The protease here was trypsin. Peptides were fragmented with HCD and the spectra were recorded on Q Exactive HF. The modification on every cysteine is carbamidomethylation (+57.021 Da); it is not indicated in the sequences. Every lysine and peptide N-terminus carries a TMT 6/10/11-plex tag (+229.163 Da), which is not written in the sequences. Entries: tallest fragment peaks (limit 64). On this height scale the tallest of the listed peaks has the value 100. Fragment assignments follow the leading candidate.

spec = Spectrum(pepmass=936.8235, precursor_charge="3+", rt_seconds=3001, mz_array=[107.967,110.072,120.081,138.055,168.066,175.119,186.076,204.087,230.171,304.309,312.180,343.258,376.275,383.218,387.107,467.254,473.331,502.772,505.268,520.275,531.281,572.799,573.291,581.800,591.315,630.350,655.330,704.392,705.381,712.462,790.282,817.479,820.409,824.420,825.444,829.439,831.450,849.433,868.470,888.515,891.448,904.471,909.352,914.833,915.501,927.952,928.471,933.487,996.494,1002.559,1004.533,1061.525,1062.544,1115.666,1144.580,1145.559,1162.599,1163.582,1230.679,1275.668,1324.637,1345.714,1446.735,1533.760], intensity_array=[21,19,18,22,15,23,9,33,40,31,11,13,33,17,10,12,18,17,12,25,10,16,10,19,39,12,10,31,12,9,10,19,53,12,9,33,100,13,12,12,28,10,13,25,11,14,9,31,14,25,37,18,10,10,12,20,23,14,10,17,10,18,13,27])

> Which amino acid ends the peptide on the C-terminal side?
Arginine (R).

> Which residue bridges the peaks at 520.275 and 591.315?
With a residue mass of 71.037, alanine (A) matches the gap of 71.040.

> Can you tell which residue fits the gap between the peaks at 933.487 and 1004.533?
The distance between the peaks is 71.046, which fits the residue mass of alanine (A), 71.037.

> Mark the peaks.
y1+ +R = 175.12 | y2+ +H = 312.18 | y3+ +A = 383.22 | y4+ +H = 520.28 | y5+ +A = 591.32 | y6+ +I = 704.39 | y7+ +L = 817.48 | y8+ +A = 888.52 | y9+ +N = 1002.56 | y11+ +DL = 1230.68 | y12+ +D = 1345.71 | y13+ +T = 1446.74 | y14+ +S = 1533.76 | b3+ +GMS = 505.27 | b5+ +IS = 705.38 | b6+ +D = 820.41 | b7+ +L = 933.49 | b8+ +A = 1004.53 | b10+ +GT = 1162.60 | b11+ +L = 1275.67 | b10-H2O+ = 1144.58 | immonium H = 110.07 | tag ion = 230.17

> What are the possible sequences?
GMSISDLAGTLSTDDLNALIAHAHR
How sure: very high

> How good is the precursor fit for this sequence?
The calculated value is m/z 936.8219, and the resulting error is +1.7 ppm.

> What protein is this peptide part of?
MICOS complex subunit Mic60 (Immt, Q3KR86), residues 338 to 362.

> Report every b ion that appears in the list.
b3, b5, b6, b7, b8, b10 and b11.

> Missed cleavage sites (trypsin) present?
No missed sites.